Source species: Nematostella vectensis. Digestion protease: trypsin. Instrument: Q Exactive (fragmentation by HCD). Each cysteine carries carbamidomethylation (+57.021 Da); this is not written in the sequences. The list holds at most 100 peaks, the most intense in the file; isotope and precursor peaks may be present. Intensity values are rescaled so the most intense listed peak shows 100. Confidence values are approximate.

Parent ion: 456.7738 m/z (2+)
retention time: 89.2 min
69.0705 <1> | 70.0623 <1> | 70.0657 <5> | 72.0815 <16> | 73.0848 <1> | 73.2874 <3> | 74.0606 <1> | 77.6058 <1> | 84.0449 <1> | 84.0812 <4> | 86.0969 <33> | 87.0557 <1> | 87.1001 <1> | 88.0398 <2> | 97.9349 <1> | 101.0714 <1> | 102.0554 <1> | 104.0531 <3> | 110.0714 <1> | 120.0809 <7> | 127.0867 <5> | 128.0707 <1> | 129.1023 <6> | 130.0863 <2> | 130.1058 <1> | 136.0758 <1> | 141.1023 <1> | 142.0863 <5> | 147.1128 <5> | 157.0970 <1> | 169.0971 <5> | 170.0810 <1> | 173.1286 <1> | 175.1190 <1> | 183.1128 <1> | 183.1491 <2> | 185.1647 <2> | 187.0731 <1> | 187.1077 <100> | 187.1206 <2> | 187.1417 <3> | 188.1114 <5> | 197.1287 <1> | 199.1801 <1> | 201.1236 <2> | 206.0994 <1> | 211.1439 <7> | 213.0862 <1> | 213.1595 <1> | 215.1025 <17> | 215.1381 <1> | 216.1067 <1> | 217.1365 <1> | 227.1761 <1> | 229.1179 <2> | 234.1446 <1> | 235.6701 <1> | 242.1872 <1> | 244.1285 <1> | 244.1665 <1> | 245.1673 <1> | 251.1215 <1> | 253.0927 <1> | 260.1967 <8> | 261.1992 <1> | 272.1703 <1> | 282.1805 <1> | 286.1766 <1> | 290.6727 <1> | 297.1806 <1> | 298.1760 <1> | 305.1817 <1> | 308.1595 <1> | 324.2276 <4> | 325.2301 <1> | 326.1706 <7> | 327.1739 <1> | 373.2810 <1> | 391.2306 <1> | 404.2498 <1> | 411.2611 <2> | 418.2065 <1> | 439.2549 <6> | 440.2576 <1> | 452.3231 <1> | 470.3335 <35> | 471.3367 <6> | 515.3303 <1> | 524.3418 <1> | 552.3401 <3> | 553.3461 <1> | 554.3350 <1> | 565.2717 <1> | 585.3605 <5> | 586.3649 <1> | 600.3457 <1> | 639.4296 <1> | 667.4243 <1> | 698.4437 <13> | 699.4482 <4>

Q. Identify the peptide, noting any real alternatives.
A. {"DVIDPLLK": "99%"}

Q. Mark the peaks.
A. immonium P = 70.07 | immonium V = 72.08 | immonium V isotope = 73.08 | immonium K-NH3 = 84.08 | immonium L/I = 86.10 | immonium L/I isotope = 87.10 | a_1 = 88.04 | y_1-H2O = 129.10 | y_1-NH3 = 130.09 | y_1-H2O isotope = 130.11 | y_1 = 147.11 | internal PL-CO = 183.15 | internal VI-CO = 185.16 | a_2 = 187.11 | a_2 isotope = 188.11 | internal LL-CO = 199.18 | internal ID-CO = 201.12 | internal PL = 211.14 | internal DP = 213.09 | internal VI = 213.16 | b_2 = 215.10 | b_2 isotope = 216.11 | internal LL = 227.18 | internal ID = 229.12 | y_4²⁺ = 235.67 | y_2-H2O = 242.19 | y_2 = 260.20 | y_2 isotope = 261.20 | internal PLL = 324.23 | internal PLL isotope = 325.23 | internal IDP = 326.17 | internal IDP isotope = 327.17 | y_3 = 373.28 | internal IDPL = 439.25 | internal IDPL isotope = 440.26 | y_4-H2O = 452.32 | y_4 = 470.33 | y_4 isotope = 471.34 | y_5 = 585.36 | y_5 isotope = 586.36 | y_6 = 698.44 | y_6 isotope = 699.45

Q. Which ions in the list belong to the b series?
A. b2.